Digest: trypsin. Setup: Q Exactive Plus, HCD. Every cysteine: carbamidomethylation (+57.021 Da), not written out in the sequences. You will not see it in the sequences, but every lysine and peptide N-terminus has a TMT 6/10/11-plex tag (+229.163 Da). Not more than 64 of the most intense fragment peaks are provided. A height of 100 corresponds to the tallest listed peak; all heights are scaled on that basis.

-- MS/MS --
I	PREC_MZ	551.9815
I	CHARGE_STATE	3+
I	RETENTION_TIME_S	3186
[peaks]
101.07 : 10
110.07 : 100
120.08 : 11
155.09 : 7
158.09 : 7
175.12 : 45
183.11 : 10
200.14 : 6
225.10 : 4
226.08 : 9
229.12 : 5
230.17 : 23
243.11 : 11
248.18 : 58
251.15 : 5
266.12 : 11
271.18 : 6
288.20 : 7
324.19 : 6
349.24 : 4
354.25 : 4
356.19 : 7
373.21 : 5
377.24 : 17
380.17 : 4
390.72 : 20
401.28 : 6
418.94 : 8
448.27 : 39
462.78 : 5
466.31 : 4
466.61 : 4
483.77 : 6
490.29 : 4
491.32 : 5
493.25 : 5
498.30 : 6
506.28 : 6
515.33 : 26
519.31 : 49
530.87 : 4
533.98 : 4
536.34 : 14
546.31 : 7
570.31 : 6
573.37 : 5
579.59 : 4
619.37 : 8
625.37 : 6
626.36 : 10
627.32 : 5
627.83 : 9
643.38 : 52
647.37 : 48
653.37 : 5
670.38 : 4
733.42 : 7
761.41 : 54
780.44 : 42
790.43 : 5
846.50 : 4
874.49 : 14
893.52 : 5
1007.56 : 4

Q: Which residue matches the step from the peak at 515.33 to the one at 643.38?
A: The spacing comes out at 128.05. That corresponds to glutamine (Q), residue mass 128.06.

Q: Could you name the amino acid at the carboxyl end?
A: R (arginine).

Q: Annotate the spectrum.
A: imm(Q) = 101.07, imm(H) = 110.07, imm(F) = 120.08, y1-NH3 = 158.09, y1 = 175.12, whole tag = 230.17, internal QN = 243.11, internal LH = 251.15, internal HQ = 266.12, y2-NH3 = 271.18, y2 = 288.20, a1 = 349.24, internal QNL = 356.19, b1 = 377.24, internal HQN = 380.17, y6++ = 390.72, y3 = 401.28, b2 = 448.27, a3 = 491.32, internal QNLH = 493.25, y4-NH3 = 498.30, b7++ = 506.28, y4 = 515.33, b3 = 519.31, precursor-NH3+++ = 546.31, b8++ = 570.31, a4 = 619.37, y5-NH3 = 626.36, y5 = 643.38, b4 = 647.37, a5 = 733.42, b5 = 761.41, y6 = 780.44, a6 = 846.50, b6 = 874.49, y7 = 893.52, y8 = 1007.56

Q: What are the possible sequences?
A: FAAQNLHQNLIR [0.99]

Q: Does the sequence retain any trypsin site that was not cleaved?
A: It has none.